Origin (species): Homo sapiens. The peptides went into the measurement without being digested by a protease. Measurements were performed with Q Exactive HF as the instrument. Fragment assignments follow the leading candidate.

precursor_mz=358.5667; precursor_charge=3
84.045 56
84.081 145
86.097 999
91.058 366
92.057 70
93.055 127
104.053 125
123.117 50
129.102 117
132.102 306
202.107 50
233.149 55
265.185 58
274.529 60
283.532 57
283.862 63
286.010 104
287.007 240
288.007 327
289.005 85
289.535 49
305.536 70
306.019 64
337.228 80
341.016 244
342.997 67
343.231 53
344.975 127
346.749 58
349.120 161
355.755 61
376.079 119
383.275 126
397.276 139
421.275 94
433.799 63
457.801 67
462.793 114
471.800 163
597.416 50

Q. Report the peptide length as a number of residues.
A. 9 residues long.

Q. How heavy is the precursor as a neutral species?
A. First m/z − 1.00728, then × 3: 1072.678 Da.

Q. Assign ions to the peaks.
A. y1 = 132.102 | y2 = 233.149 | b5 = 597.416 | b6++ = 355.755 | b7++ = 421.275 | b8++ = 471.800 | b6-H2O++ = 346.749 | b8-H2O++ = 462.793 | K-NH3 immonium = 84.081 | L/I immonium = 86.097 | M immonium = 104.053

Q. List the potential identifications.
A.
1. ARLKKLMTI 95%

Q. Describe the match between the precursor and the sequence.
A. Calculated m/z: 358.5670; error: -0.7 ppm.

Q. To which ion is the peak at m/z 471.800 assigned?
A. Peak at m/z 471.800, assigned b8++: the first 8 residues (ARLKKLMT), charge 2+.

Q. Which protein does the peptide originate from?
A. Signal recognition particle subunit SRP54 (SRP54, P61011), residues 370 to 378.

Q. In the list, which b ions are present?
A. b5, b6, b7 and b8.